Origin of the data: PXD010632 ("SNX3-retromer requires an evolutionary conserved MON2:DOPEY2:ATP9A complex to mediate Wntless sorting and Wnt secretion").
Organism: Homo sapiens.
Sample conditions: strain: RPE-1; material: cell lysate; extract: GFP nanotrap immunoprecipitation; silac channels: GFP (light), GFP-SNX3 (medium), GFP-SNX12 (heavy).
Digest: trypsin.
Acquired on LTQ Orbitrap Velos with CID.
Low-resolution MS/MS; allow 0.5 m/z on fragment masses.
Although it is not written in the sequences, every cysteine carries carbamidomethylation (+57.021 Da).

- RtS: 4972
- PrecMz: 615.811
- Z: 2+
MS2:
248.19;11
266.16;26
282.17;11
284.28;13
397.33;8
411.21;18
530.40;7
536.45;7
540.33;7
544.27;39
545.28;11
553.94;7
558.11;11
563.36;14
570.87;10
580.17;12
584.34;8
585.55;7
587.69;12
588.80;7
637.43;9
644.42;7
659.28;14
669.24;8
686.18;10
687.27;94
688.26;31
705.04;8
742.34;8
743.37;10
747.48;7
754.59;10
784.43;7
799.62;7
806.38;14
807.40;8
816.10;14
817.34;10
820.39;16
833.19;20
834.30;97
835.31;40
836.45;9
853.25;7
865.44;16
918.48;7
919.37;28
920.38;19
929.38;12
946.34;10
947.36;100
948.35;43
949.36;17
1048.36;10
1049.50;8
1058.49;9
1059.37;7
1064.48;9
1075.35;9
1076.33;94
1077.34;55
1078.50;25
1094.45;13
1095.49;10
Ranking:
#1 R(+10)DEFEFLEK(+8) [very strong, 99%]
Mods: a heavy SILAC label on R1 and a heavy SILAC label on K9
Chemical formula: C43[13C]12H81N7[15N]6O18
Theoretical neutral mass: 1229.6047 Da
Share of listed intensity explained: 62%
Cleavages seen: 8 of 8
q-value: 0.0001
Protein match: E3 ubiquitin/ISG15 ligase TRIM25 (TRIM25, Q14258)
Neutral mass: 1229.607 Da
Fragment matches: 282.17 b2+, 397.33 y3+, 411.21 b3+, 540.33 b4-H2O+, 544.27 y4+, 545.28 y4+ iso1, 558.11 b4+, 659.28 a5+, 669.24 b5-H2O+, 687.27 b5+, 688.26 b5+ iso1, 820.39 y6+, 834.30 b6+, 835.31 b6+ iso1, 919.37 a7+, 929.38 b7-H2O+, 947.36 b7+, 948.35 b7+ iso1, 1058.49 b8-H2O+, 1064.48 y8+, 1076.33 b8+, 1077.34 b8+ iso1